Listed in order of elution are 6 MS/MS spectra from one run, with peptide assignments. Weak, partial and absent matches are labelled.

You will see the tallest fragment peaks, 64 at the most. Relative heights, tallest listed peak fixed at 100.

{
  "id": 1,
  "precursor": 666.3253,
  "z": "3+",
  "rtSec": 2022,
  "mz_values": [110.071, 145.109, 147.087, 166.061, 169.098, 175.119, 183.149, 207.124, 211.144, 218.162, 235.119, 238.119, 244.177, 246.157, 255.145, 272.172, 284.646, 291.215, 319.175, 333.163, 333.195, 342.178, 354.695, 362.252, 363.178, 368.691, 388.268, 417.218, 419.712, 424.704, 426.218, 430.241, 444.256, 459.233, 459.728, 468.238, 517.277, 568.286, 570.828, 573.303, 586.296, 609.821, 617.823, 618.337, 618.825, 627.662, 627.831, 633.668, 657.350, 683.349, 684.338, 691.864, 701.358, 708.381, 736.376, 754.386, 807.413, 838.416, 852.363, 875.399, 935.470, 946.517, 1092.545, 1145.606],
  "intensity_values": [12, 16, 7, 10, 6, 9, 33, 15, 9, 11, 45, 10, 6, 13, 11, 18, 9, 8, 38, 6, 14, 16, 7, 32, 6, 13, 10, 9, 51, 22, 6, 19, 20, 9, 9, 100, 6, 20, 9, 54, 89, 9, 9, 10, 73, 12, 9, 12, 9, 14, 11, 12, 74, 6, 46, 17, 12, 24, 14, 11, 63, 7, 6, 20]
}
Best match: (+144.10)-TSPSS(+79.97)PAPLPHQEATPR
How sure: 0.99
Next best: none in contention
Modifications: an iTRAQ 4-plex tag on the N-terminus and phosphorylation on S5
Molecular formula: C80[13C]3H134N24[15N]O30P
Precursor mass error: +0.2 ppm
Cleavages seen: 12 of 16
Marked peaks:
ion	m/z
immonium H	110.07
whole tag	145.11
PA internal	169.10
y1	175.12
PL-28 internal	183.15
PH-28 internal	207.12
PL internal	211.14
a1	218.16
PH internal	235.12
b1	246.16
y2-17	255.15
y2	272.17
y6-18^2+	342.18
PHQ internal	363.18
y7^2+	419.71
b3	430.24
y4	444.26
y8-18^2+	459.23
y8-17^2+	459.73
y8^2+	468.24
b4	517.28
y5	573.30
b5-98	586.30
precursor-98^3+	633.67
y12^2+	657.35
b6-98	683.35
y6-17	684.34
y13-98^2+	691.86
y6	701.36
b7-98	754.39
y7	838.42
b7	852.36
y8	935.47
y10	1145.61

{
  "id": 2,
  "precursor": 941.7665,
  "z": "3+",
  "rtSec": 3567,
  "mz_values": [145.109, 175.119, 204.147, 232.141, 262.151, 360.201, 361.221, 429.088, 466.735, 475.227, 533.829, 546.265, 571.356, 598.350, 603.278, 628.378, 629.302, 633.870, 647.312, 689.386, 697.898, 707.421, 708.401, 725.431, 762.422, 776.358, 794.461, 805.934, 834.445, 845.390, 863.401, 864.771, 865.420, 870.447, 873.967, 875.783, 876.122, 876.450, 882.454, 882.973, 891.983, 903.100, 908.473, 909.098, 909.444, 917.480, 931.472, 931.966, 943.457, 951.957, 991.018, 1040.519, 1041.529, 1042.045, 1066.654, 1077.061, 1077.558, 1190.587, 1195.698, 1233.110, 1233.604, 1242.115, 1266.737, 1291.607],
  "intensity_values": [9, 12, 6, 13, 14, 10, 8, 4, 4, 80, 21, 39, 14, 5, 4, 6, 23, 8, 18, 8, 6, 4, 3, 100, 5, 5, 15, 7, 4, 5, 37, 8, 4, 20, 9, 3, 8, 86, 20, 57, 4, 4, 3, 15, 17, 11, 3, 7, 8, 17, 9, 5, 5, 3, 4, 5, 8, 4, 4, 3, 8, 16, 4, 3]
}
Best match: (+144.10)-SQDATFS(+79.97)PGSEQAEK(+144.10)S(+79.97)PGPIVSR
How sure: 0.98
Next best: none in contention
Modifications: an iTRAQ 4-plex tag on the N-terminus, phosphorylation on S7, an iTRAQ 4-plex tag on K15 and phosphorylation on S16
Molecular formula: C108[13C]6H185N31[15N]2O46P2
Precursor mass error: +0.3 ppm
Cleavages seen: 12 of 22
Marked peaks:
ion	m/z
whole tag	145.11
y1	175.12
a1	204.15
b1	232.14
y2	262.15
b2	360.20
y3	361.22
b3	475.23
y9-98^2+	533.83
b4	546.27
y5	571.36
y10-98^2+	598.35
y6	628.38
b5-18	629.30
y11-98^2+	633.87
b5	647.31
y12-98^2+	697.90
y7-18	707.42
y7-17	708.40
y7	725.43
y13-98^2+	762.42
y14-98^2+	805.93
y15-98^2+	834.45
b7-98	863.40
y16-98^2+	882.97
y16^2+	931.97
y9-98	1066.65
y10-98	1195.70
y11-98	1266.74

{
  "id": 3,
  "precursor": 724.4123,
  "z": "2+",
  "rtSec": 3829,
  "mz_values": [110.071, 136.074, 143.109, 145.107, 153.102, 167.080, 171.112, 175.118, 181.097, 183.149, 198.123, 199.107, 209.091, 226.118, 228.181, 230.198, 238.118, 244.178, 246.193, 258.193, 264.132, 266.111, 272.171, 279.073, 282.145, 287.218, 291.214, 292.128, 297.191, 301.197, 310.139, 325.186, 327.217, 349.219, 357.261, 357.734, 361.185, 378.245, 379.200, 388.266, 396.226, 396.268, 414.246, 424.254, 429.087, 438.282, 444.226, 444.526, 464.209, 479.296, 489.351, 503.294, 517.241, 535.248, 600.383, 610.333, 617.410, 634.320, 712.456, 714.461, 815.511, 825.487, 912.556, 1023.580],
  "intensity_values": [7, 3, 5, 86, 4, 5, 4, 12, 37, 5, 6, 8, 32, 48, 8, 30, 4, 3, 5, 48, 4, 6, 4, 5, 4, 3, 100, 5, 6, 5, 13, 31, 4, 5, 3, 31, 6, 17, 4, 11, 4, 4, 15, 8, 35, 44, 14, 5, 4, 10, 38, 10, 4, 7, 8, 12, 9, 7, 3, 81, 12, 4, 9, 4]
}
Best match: (+144.10)-LPT(+79.97)PTPQVVK(+144.10)
How sure: 0.99
Next best: none in contention
Modifications: an iTRAQ 4-plex tag on the N-terminus, phosphorylation on T3 and an iTRAQ 4-plex tag on K10
Molecular formula: C58[13C]6H111N14[15N]2O19P
Precursor mass error: +0.7 ppm
Cleavages seen: 7 of 9
Marked peaks:
ion	m/z
whole tag	145.11
PT-28 internal	171.11
PT-18 internal	181.10
PQ-28 internal	198.12
PT internal	199.11
PQ internal	226.12
a1	230.20
b1	258.19
PT(+79.97) internal	279.07
y1	291.21
PQV internal	325.19
y5-17^2+	349.22
y5^2+	357.73
PQVV internal	424.25
b3-98	438.28
y3	489.35
y4-17	600.38
y4	617.41
y5	714.46
y6	815.51
y7	912.56

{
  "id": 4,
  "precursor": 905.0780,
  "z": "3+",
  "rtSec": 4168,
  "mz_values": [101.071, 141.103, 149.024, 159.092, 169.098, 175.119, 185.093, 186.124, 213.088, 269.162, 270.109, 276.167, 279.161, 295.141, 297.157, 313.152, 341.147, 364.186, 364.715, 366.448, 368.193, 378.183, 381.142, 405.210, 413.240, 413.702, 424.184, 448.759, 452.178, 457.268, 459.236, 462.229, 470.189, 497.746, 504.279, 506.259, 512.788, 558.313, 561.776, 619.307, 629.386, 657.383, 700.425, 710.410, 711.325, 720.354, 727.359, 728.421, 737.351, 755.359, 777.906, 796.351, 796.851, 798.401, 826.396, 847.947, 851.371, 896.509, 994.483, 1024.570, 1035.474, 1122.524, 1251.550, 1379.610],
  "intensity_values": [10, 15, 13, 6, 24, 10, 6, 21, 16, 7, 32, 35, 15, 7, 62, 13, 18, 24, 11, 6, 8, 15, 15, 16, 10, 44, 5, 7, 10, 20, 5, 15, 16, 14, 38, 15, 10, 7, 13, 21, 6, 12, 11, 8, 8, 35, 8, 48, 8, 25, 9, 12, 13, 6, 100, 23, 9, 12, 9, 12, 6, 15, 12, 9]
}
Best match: (+144.10)-RSS(+79.97)TVAPAQPDGAESEWTDVETR
How sure: 0.65
Next best: (+144.10)-RS(+79.97)STVAPAQPDGAESEWTDVETR - 0.30
Too few site-determining ions to place the modification firmly.
Marked peaks for the first candidate:
ion	m/z
immonium Q	101.07
AP-28 internal	141.10
immonium W	159.09
AP internal	169.10
y1	175.12
PD-28 internal	185.09
PD internal	213.09
PDG internal	270.11
y2	276.17
PAQ internal	297.16
QPD internal	341.15
b6-98^2+	364.72
APAQ internal	368.19
b5^2+	378.18
y3	405.21
b7-98^2+	413.24
b6^2+	413.70
b8-98^2+	448.76
b3-98	457.27
b7^2+	462.23
PDGAE internal	470.19
b8^2+	497.75
y4	504.28
b9-98^2+	512.79
b4-98	558.31
b9^2+	561.78
y5	619.31
b5-98	657.38
y6	720.35
a5	727.36
b6-98	728.42
b5-18	737.35
b5	755.36
a6	798.40
b6	826.40
y15-18^2+	851.37
b8-98	896.51
b8	994.48
b9-98	1024.57
y8	1035.47
y10	1251.55
y12	1379.61

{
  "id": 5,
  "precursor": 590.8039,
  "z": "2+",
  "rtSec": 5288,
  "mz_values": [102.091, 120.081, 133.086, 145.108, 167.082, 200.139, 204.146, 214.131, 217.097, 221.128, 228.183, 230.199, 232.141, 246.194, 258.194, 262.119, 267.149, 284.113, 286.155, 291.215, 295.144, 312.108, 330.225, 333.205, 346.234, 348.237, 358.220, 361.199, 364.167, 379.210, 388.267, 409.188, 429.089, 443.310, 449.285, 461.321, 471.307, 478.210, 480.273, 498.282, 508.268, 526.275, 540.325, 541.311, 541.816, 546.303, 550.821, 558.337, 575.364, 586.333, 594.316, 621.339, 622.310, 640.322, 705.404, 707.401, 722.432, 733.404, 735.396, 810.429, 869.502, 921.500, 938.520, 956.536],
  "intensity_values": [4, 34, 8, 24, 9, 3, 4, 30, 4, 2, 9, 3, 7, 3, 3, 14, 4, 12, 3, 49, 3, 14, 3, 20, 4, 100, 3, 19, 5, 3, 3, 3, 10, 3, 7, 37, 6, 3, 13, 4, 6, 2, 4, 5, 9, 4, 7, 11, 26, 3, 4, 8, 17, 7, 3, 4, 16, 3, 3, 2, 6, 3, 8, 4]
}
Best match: (+144.10)-S(+79.97)FFNLGK(+144.10)
How sure: 0.99
Next best: none in contention
Modifications: an iTRAQ 4-plex tag on the N-terminus, phosphorylation on S1 and an iTRAQ 4-plex tag on K7
Molecular formula: C47[13C]6H82N11[15N]2O15P
Precursor mass error: -0.0 ppm
Cleavages seen: 6 of 6
Marked peaks:
ion	m/z
immonium F	120.08
whole tag	145.11
FN internal	262.12
FF-28 internal	267.15
a1	284.11
y1	291.22
FF internal	295.14
b1	312.11
y2-18	330.23
y2	348.24
b2-98	361.20
FFN internal	409.19
y3-18	443.31
y3	461.32
b3-98	508.27
precursor-98^2+	541.82
y4-17	558.34
y4	575.36
b4-98	622.31
y5-17	705.40
y5	722.43
b5-98	735.40
y6	869.50

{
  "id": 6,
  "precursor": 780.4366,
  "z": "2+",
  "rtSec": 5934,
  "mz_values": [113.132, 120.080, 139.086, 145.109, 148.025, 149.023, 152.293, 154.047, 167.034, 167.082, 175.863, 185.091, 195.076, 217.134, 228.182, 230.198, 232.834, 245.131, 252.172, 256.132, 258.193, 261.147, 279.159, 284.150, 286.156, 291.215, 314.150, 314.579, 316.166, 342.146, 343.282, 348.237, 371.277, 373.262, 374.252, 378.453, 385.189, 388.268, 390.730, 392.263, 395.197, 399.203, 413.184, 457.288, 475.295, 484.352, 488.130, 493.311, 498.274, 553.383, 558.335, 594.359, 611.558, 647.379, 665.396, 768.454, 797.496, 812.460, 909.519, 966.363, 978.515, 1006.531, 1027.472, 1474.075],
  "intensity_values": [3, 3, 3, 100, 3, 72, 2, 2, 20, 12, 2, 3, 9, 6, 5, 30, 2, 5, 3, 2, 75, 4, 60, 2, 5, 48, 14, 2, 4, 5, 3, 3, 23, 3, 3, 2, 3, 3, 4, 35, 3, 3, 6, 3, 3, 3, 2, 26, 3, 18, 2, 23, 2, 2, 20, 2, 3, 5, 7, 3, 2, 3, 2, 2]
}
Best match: (+144.10)-IILS(+79.97)PFATTTK(+144.10)
How sure: 0.99
Next best: none in contention
Modifications: an iTRAQ 4-plex tag on the N-terminus, phosphorylation on S4 and an iTRAQ 4-plex tag on K11
Molecular formula: C64[13C]6H119N14[15N]2O21P
Precursor mass error: -1.8 ppm
Cleavages seen: 9 of 10
Marked peaks:
ion	m/z
immonium F	120.08
whole tag	145.11
PF-28 internal	217.13
a1	230.20
PF internal	245.13
b1	258.19
y1	291.22
PFA internal	316.17
a2	343.28
b2	371.28
y2-18	374.25
y2	392.26
y3-18	475.30
y3	493.31
b4-98	553.38
y4	594.36
y5-18	647.38
y5	665.40
b6-98	797.50
y6	812.46
y7	909.52

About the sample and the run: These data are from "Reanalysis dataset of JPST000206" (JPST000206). Source species: Homo sapiens. Sample details: strain: HCT116; material: cells; extract: IMAC phosphopeptide enrichment; itraq mix: metastatic clone (116, 117) and non-metastatic parent clone (114, 115). Digestion was done with trypsin. Acquisition instrument: LTQ Orbitrap Velos.